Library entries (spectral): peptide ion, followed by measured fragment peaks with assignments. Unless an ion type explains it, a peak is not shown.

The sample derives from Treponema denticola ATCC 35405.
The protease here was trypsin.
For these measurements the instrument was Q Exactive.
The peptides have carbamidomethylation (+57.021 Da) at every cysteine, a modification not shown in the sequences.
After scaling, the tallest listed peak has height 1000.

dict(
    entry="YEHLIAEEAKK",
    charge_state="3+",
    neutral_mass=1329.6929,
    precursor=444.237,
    peakList=[
    (129.10,1000,"y1-H2O"),
    (130.09,130,"y1-NH3"),
    (136.08,555,"Y immonium"),
    (147.11,165,"y1"),
    (173.09,58,"internal AE-CO"),
    (200.14,148,"internal AK"),
    (201.09,98,"internal AE"),
    (223.16,140,"internal HL-CO"),
    (249.10,140,"internal EH-H2O"),
    (251.15,176,"internal HL"),
    (265.12,61,"a2"),
    (267.11,166,"internal EH"),
    (275.21,106,"y2"),
    (329.18,43,"y6-H2O^2"),
    (330.13,85,"internal AEE"),
    (346.24,64,"y3"),
    (362.18,62,"internal EHL-H2O"),
    (380.19,93,"internal EHL"),
    (412.16,73,"b3-H2O"),
    (430.17,500,"b3"),
    (457.28,62,"y4-H2O"),
    (475.29,95,"y4"),
    (515.26,61,"a4"),
    (543.26,132,"b4"),
    (586.32,43,"y5-H2O"),
    (604.33,56,"y5"),
    (675.37,121,"y6"),
    (788.45,44,"y7")
]
)
Confidence: very high